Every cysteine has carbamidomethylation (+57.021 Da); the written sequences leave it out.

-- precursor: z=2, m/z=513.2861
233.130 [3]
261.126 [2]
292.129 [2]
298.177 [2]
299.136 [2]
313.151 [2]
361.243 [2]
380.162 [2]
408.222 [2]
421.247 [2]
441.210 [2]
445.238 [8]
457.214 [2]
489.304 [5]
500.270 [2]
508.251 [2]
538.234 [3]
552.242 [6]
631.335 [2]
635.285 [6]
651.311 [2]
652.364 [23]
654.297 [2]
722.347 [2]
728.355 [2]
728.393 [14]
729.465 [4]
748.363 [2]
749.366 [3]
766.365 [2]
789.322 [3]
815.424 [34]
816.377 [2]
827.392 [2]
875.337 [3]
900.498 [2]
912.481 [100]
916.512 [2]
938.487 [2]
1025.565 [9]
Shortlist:
1. IPYYQTIK [secure]
Chemical formula: C50H76N10O13
Mass error: -1.6 ppm
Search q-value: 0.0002
Organism: Saccharomyces cerevisiae
Order not shown by the fragments: I7-K8
Marked peaks: 361.243 = y_3+ +TIK | 489.304 = y_4+ +Q | 652.364 = y_5+ +Y | 815.424 = y_6+ +Y | 408.222 = y_6++ | 912.481 = y_7+ +P | 766.365 = b_6+ | 748.363 = b_6-H2O+ | 1025.565 = parent+ | 292.129 = internal YQ | 552.242 = internal PYYQ

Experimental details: Species of origin: Saccharomyces cerevisiae. Recorded for this sample: strain: BY4741; material: isolated vacuoles; genotype: wild type; time: stationary phase. Proteolysis: trypsin. The peptides were measured on timsTOF Pro.